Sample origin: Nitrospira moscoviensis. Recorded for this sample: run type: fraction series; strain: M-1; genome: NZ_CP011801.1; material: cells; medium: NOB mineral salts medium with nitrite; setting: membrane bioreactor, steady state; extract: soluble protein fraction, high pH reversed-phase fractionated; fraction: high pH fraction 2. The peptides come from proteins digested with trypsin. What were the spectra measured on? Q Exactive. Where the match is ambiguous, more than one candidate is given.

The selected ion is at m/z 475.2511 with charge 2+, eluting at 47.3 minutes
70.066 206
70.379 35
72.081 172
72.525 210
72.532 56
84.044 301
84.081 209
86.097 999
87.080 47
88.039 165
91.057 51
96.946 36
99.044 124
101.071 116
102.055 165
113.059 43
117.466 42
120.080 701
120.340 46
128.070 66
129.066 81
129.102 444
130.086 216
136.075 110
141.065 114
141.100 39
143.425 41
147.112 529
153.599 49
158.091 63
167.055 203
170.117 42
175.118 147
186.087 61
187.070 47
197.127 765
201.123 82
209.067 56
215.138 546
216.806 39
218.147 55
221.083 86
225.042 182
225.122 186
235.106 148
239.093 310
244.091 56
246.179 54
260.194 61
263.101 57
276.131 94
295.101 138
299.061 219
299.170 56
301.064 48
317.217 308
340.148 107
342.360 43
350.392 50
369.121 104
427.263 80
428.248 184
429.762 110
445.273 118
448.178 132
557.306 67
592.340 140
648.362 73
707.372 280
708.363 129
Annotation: y1 +K (147.11); y2 +I (260.19); y3 +G (317.22); y4 +Q (445.27); y5 +F (592.34); y6 +D (707.37); y1-H2O (129.10); y1-NH3 (130.09); y4-H2O (427.26); y4-NH3 (428.25); b2-H2O (225.12); b3-H2O (340.15); a1 (102.06); a2 (215.14); internal-QG-CO (158.09); internal-QG (186.09); internal-DF-CO (235.11); internal-DF (263.10); internal-FQ (276.13); internal-QGI (299.17); internal-DFQG (448.18); immonium E-H2O (84.04); immonium K-NH3 (84.08); immonium L/I (86.10); immonium D (88.04); immonium Q (101.07); immonium F (120.08)
Sequence: ELDFQGIK
Posterior probability: 99%
PTMs: none; Chemical formula: C43H68N10O14; Mass error: -4.2 ppm; Matched intensity: 58%; Bond coverage: 6 of 7; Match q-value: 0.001; Source protein: Phosphoglucosamine mutase (glmM, A0A0K2GC66); Taxon: Nitrospira moscoviensis; Neutral mass: 948.488 Da